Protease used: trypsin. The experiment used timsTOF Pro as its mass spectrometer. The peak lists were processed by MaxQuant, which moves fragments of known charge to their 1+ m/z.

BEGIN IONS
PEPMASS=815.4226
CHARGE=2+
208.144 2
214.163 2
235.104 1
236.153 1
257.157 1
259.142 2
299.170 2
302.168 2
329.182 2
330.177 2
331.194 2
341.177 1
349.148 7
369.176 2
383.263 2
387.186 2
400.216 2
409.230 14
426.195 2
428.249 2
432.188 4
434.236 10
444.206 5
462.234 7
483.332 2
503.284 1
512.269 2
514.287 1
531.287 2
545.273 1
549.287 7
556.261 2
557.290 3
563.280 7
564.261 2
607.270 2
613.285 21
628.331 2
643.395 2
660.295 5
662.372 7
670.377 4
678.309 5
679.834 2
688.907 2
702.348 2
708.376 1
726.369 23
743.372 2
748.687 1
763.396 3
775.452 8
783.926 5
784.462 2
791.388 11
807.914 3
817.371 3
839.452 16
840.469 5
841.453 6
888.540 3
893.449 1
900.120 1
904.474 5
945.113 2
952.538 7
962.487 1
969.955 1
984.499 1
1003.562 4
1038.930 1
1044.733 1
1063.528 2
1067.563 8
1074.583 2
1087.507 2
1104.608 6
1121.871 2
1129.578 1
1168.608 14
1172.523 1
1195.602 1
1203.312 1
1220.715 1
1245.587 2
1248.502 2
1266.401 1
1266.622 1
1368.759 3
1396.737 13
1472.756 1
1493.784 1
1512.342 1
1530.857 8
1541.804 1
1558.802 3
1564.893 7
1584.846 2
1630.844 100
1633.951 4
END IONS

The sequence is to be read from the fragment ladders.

Converting the precursor at m/z 815.4226 (2+) to neutral mass gives 1628.831 Da.

Series: y; read from: C-terminus; start: water plus a proton (19.018):
y 409.230: +390.212 = a gap that this step does not resolve
y 556.261: +147.031 = M(+15.99)
y 613.285: +57.024 = G
y 726.369: +113.084 = L/I
y 839.452: +113.083 = L/I
y 952.538: +113.086 = L/I
y 1067.563: +115.025 = D
y 1168.608: +101.045 = T
y 1558.802: +390.194 = a gap that this step does not resolve
From the final y ion to the full peptide (MH+): 71.04 = A

b ladder as read from the N-terminus, with a proton (1.007) as the base:
b2 235.104: +234.097 = a gap consistent with A + Y, or F + S, or H + P
b 349.148: +114.044 = tentatively N, or G + G
b 462.234: +113.086 = L/I
b 563.280: +101.046 = T
b 678.309: +115.029 = D
b 791.388: +113.079 = L/I
b 904.474: +113.086 = L/I
b 1074.583: +170.109 = a gap consistent with A + V, or G + L/I

Across the two ladders, b 235.104 to the complement of y 1558.802: 163.06 = Y

Sequence with mass gaps: AY[114.044 Da]LTDLLLGM[Oxidation][390.212 Da]. Any L could be I.

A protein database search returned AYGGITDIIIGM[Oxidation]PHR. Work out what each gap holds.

The gap of 114.044 is GG, calculated 114.043.
The gap of 390.212 is PHR, calculated 390.213.
Whole peptide: calculated 1628.834 Da, measured 1628.831.

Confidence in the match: 99%
Explained peaks: 235.104 b2 | 329.182 int. GGIT | 349.148 b4 | 387.186 int. GITD | 409.230 y3 | 434.236 a5 | 462.234 b5 | 545.273 b6-H2O | 549.287 y5-CH4SO | 556.261 y4 | 563.280 b6 | 613.285 y5 | 660.295 b7-H2O | 662.372 y6-CH4SO | 678.309 b7 | 726.369 y6 | 763.396 a8 | 775.452 y7-CH4SO | 791.388 b8 | 839.452 y7 | 888.540 y8-CH4SO | 904.474 b9 | 952.538 y8 | 1003.562 y9-CH4SO | 1067.563 y9 | 1074.583 b11 | 1104.608 y10-CH4SO | 1168.608 y10 | 1558.802 y14